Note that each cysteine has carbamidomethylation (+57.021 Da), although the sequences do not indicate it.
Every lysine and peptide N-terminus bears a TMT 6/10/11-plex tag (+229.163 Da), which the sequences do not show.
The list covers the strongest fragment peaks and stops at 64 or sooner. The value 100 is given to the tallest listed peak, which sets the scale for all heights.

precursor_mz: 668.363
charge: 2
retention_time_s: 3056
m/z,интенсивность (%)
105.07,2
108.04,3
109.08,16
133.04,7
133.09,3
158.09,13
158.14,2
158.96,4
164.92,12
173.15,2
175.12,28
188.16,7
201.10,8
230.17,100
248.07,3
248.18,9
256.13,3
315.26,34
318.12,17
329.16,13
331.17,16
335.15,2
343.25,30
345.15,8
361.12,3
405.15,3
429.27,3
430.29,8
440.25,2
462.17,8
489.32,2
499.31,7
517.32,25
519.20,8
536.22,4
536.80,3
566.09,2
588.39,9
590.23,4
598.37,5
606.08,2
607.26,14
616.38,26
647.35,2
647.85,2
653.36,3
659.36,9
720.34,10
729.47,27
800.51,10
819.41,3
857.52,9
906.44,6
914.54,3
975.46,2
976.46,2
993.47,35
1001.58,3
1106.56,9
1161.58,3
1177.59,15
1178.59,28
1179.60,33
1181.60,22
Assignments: 230.17 intact tag, 993.47 y_10+, 315.26 a_1+, 343.25 b_1+, 175.12 y_1+, 729.47 b_5+, 616.38 b_4+, 517.32 b_3+, 318.12 y_2-NH3+, 607.26 y_6+, 158.09 y_1-NH3+, 800.51 b_6+, 720.34 y_7+, 588.39 a_4+, 857.52 b_7+, 659.36 precursor-H2O++, 519.20 y_5-NH3+, 430.29 b_2+, 462.17 y_4-NH3+, 133.04 imm. C(cam), 499.31 b_3-H2O+, 906.44 y_9+, 598.37 b_4-H2O+, 536.22 y_5+, 590.23 y_6-NH3+, 914.54 b_8+, 1001.58 b_9+, 248.07 SC internal, 405.15 y_3-NH3+, 819.41 y_8+, 976.46 y_10-NH3+, 975.46 y_10-H2O+, 335.15 y_2+, 489.32 a_3+
Top hit: ISSVLAGGSCR [0.99]
PTMs: only the fixed ones
Elemental formula: C52[13C]4H99N16[15N]O18S
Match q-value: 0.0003
Stretches of unproven order: none

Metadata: The origin of the sample is Mus musculus. Experimental condition: material: CD4+ T cell blasts; extract: streptavidin affinity purification; mixed: p110δ-AviTag vs control pull-down, unstimulated vs TCR-stimulated. The proteins underwent trypsin digestion. Spectra were recorded on Q Exactive Plus using HCD fragmentation.